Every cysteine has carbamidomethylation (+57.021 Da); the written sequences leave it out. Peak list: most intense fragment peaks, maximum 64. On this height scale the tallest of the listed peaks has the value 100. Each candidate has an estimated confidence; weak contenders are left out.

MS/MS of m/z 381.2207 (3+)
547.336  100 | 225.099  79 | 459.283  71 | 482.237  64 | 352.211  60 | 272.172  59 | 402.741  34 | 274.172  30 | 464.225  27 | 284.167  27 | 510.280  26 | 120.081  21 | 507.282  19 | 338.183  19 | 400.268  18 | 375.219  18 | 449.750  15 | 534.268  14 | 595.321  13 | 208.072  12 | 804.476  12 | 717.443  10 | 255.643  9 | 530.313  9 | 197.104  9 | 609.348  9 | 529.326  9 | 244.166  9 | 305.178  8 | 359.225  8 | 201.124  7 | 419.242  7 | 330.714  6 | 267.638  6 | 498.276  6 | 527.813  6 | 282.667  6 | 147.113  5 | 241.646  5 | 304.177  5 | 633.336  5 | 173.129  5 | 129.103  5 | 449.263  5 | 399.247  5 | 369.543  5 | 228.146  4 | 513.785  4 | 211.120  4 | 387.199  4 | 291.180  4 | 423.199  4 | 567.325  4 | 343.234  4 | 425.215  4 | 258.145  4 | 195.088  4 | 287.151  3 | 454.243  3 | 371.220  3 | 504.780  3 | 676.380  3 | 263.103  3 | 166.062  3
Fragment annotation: 120.081 -> imm. F, 129.103 -> y(1)-H2O, 147.113 -> y(1), 173.129 -> internal-IS-CO, 197.104 -> a(2), 201.124 -> internal-IS, 225.099 -> b(2), 244.166 -> y(2), 258.145 -> internal-ISG, 274.172 -> y(4)²⁺, 304.177 -> internal-FR, 330.714 -> y(5)²⁺, 338.183 -> b(3), 352.211 -> y(9)³⁺, 359.225 -> y(6)²⁺, 375.219 -> prec-H2O³⁺, 400.268 -> y(3), 402.741 -> y(7)²⁺, 425.215 -> b(4), 449.750 -> b(8)²⁺, 454.243 -> a(5), 459.283 -> y(8)²⁺, 464.225 -> b(5)-H2O, 482.237 -> b(5), 498.276 -> b(9)²⁺, 527.813 -> y(9)²⁺, 529.326 -> y(4)-H2O, 530.313 -> y(4)-NH3, 547.336 -> y(4), 567.325 -> a(6), 595.321 -> b(6), 717.443 -> y(6), 804.476 -> y(7)
Top candidate: SHISGIFRPK 99%
Chemical formula: C52H84N16O13
Precursor mass error: -0.1 ppm
Share of listed intensity explained: 71%
Bonds covered: 9 of 9
Neutral mass: 1140.640 Da
Residues the ladder does not order: none

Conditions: Sample conditions: run type: standard. Ions fragmented via HCD. The peptides are synthetic standards.